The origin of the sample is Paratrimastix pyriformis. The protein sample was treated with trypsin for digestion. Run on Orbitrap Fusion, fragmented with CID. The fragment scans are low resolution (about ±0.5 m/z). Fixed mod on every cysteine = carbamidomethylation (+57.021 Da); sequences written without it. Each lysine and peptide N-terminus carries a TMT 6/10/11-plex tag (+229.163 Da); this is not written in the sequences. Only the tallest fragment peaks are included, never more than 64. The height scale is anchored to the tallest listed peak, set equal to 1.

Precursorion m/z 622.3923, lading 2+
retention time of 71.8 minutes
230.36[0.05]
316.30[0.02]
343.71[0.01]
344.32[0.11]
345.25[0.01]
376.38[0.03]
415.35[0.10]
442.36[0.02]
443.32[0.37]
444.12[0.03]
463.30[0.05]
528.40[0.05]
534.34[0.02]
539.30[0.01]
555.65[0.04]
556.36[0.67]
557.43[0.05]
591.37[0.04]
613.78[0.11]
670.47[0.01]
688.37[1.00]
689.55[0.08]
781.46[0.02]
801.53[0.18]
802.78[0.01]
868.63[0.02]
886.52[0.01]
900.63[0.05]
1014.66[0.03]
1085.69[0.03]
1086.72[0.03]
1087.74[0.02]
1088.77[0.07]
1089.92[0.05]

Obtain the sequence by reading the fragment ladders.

Precursor: m/z 622.3923; charge: 2+; neutral mass: 1242.770 Da.

Take water plus a proton (19.018) as the start and read the y series from the C-terminus:
y1 376.38: +357.36 = K(+229.16)
y2 463.30: +86.92 = S
y3 534.34: +71.04 = A
y4 591.37: +57.03 = G
y5 688.37: +97.00 = P
y6 801.53: +113.16 = L/I
y7 900.63: +99.10 = V
Step from the last y ion to MH+: 343.15 = N with the terminal +229.16

b series | from N-terminus | start H+ (1.007):
b1 344.32: +343.31 = N with the terminal +229.16
b2 443.32: +99.00 = V
b3 556.36: +113.04 = L/I
b 781.46: +225.10 = a gap that fits P + Q (order open)
Interval from the last b ion to the full peptide (MH+ less H2O): 444.31 = a gap that fits K(+229.16) + S (order open)

Sequence matched: NVIPGASK (theoretical mass 1242.770 Da). Telling L from I takes more than these masses.

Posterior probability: 0.99
Fragment ions: 344.32: b1, 376.38: y1, 415.35: a2, 443.32: b2, 463.30: y2, 528.40: a3, 534.34: y3, 539.30: b3-NH3, 556.36: b3, 557.43: b3 M+1, 591.37: y4, 688.37: y5, 689.55: y5 M+1, 781.46: b6, 801.53: y6, 900.63: y7